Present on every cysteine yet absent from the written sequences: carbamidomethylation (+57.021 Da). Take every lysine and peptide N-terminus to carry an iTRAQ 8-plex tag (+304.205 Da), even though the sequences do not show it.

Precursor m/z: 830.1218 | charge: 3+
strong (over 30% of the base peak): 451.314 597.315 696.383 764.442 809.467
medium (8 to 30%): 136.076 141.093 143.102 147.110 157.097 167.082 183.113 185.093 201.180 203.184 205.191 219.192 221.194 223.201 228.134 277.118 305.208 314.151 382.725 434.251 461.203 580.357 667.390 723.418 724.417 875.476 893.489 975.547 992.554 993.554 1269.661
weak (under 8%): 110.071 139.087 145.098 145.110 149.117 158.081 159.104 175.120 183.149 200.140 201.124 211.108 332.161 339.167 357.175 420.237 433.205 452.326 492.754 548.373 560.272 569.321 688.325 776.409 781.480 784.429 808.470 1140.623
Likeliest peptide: EYVLPSFEVQVEPSEK, probability 99%
Chemical formula: C100[13C]14H178N24[15N]2O35
Monoisotopic mass: 2487.3358 Da
Mass error: +3.1 ppm
Bond coverage: 13 of 15
Measured neutral mass: 2487.344 Da
Interpreted peaks: y1 (451.314), y2 (580.357), y3 (667.390), y4 (764.442), y4(2+) (382.725), y5 (893.489), y6 (992.554), b1 (434.251), b2 (597.315), b3 (696.383), b4 (809.467), b6 (993.554), b7 (1140.623), b8 (1269.661), y5-H2O (875.476), b6-H2O (975.547), a2 (569.321), int PS-CO (157.097), int PS-H2O (167.082), int PS (185.093), int VQ-CO (200.140), int VQ (228.134), int FE (277.118), int PSF-H2O (314.151), int PSF (332.161), int EVQ-H2O (339.167), int EVQ (357.175), int PSFE (461.203), int PSFEV (560.272), int PSFEVQ (688.325), Y immonium (136.076)

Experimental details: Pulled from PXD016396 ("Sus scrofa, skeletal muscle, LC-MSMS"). Sample organism: Sus scrofa domesticus. Recorded for this sample: run type: fraction series; strain: Duroc x Landrace x Large White crossbred; material: longissimus dorsi skeletal muscle; multiplexed diets: control (1.31% lysine), lysine deficiency (0.83% lysine), lysine rescue, pooled reference; fraction: 12. Protease: trypsin. Data were collected with HCD fragmentation on Orbitrap Fusion.